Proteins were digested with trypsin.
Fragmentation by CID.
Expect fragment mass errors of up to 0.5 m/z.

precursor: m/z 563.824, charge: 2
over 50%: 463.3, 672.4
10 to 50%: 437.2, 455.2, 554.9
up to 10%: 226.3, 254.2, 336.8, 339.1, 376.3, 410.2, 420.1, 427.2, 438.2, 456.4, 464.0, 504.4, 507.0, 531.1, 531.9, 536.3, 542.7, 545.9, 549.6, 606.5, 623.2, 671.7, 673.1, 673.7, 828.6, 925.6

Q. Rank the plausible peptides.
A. NSPGVPAGAK(+229.16) - 0.99

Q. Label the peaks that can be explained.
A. {"336.8": "y5 2+", "339.1": "b4-NH3", "376.3": "y1", "427.2": "a5", "437.2": "b5-H2O", "455.2": "b5", "456.4": "b5 iso1", "463.3": "y8 2+", "504.4": "y3", "507.0": "y9 2+", "554.9": "precursor-H2O 2+", "672.4": "y5"}

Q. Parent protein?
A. Golgin subfamily A member 8S (GOLGA8S, H3BPF8, Homo sapiens), residues 36 to 45 (other genes whose proteins hold it: 4).